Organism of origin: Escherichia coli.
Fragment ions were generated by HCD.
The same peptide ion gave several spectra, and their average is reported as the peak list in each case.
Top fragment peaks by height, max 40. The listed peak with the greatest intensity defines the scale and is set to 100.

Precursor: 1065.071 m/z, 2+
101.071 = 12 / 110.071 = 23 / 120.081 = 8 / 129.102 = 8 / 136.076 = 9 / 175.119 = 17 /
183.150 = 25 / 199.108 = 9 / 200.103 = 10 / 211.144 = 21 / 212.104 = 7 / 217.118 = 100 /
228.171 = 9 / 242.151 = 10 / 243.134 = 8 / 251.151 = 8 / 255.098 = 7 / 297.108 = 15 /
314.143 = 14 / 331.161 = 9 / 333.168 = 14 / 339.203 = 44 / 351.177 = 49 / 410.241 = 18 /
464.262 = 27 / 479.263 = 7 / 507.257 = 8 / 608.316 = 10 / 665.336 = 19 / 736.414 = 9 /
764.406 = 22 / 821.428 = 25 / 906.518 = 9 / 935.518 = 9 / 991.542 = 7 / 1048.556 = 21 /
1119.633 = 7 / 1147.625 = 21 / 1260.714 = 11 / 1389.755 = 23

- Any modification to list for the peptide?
  None to report.

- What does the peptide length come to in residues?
  A total of 22 residues.

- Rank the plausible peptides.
  NVHLSGGVGIGGVLEPLQANPT [99%]

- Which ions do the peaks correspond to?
  - immonium Q, 101.071
- immonium H, 110.071
- internal-PL-CO, 183.150
- y2-H2O, 199.108
- internal-QA, 200.103
- internal-PL, 211.144
- internal-NP, 212.104
- y2, 217.118
- internal-LQ, 242.151
- internal-LE, 243.134
- internal-HL, 251.151
- internal-QAN, 314.143
- y3, 331.161
- b3-H2O, 333.168
- internal-PLQ, 339.203
- b3, 351.177
- internal-PLQA, 410.241
- b4, 464.262
- b6, 608.316
- b7, 665.336
- a8, 736.414
- b8, 764.406
- b9, 821.428
- b11, 991.542
- b12, 1048.556
- a13, 1119.633
- b13, 1147.625
- b14, 1260.714
- b15, 1389.755

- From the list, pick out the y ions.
  y2 and y3.

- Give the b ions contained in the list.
  b3, b4, b6, b7, b8, b9, b11, b12, b13, b14 and b15.

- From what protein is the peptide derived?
  2,3,4,5-tetrahydropyridine-2,6-dicarboxylate N-succinyltransferase (dapD, P0A9D8), residues 155 to 176.